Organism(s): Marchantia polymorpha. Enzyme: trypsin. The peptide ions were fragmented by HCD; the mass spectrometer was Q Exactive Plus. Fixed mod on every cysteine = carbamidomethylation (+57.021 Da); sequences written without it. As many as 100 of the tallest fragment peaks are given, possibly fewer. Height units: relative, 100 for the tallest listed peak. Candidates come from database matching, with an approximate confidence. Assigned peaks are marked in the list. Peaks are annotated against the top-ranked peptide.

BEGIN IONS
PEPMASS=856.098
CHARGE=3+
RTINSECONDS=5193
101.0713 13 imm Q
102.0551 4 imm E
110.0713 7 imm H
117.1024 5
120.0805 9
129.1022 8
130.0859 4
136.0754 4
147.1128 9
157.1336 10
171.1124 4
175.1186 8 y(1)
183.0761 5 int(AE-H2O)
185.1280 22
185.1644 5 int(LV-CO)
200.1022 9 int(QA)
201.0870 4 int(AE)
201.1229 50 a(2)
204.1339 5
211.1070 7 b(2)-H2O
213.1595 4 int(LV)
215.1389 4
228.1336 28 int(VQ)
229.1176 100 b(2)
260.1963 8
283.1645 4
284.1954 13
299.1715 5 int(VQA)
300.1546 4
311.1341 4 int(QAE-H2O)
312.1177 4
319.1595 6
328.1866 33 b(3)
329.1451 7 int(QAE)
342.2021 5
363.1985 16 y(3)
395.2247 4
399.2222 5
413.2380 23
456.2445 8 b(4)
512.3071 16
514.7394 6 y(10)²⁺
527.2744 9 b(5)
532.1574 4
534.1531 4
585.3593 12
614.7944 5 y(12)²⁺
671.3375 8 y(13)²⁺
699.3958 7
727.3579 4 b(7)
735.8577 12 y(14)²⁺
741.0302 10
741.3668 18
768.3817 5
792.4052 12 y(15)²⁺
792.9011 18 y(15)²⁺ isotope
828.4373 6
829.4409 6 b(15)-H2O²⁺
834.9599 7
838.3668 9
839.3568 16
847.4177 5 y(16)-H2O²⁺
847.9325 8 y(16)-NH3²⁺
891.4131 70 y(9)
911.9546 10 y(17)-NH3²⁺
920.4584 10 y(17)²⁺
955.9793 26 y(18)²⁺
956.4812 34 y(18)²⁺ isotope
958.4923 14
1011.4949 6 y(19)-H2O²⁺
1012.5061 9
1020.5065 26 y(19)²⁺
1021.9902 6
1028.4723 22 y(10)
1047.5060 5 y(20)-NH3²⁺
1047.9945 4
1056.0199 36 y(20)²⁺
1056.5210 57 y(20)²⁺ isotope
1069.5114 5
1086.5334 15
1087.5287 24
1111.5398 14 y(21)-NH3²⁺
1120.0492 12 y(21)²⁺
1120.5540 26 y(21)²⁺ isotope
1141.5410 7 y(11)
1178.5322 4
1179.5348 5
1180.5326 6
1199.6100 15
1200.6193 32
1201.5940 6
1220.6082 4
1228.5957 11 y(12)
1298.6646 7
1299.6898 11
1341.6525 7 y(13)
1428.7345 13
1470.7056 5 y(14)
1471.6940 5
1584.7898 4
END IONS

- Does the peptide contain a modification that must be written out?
  The answer is no.

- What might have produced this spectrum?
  {"DLVQAEAQQLELSLHPSTGADTSR": "near certain"}

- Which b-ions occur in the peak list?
  b2, b3, b4, b5 and b7.